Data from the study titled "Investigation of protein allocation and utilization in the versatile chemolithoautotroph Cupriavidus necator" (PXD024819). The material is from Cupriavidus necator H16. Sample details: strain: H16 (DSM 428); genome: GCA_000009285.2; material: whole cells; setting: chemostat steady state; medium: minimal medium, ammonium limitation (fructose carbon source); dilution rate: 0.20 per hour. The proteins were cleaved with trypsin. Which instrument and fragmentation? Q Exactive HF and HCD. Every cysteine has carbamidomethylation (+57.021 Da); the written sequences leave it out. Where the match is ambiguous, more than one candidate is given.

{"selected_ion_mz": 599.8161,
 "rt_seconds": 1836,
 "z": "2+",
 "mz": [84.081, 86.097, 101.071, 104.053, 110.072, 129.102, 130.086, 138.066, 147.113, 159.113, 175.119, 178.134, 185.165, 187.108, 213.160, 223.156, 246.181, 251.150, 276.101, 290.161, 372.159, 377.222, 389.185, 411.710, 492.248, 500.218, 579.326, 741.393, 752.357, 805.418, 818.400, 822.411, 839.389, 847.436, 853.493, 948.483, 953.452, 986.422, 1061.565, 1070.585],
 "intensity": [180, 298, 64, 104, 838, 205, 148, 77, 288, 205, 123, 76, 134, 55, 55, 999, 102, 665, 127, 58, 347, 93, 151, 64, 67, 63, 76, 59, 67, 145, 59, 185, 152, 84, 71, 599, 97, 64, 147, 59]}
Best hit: HITNLQDMVK (prob. 99%)
Modifications: none
Elemental formula: C51H87N15O16S
Error: +0.0 ppm
Protein match: sn-glycerol-3-phosphate-binding periplasmic protein UgpB (ugpB, Q0K995)
Residues: 234-243
Organism: Cupriavidus necator
Observed mass: 1197.618 Da
Order taken from the database: N4-L5
Annotated peaks: a2 = 223.156 | imm(H) = 110.072 | b2 = 251.150 | y8 = 948.483 | imm(L/I) = 86.097 | y1 = 147.113 | y1-H2O = 129.102 | b7 = 822.411 | imm(K-NH3) = 84.081 | y1-NH3 = 130.086 | y9 = 1061.565 | imm(M) = 104.053 | y2 = 246.181 | b8 = 953.452 | y3 = 377.222 | y7 = 847.436 | b5 = 579.326 | y4 = 492.248 | b7 2+ = 411.710 | imm(Q) = 101.071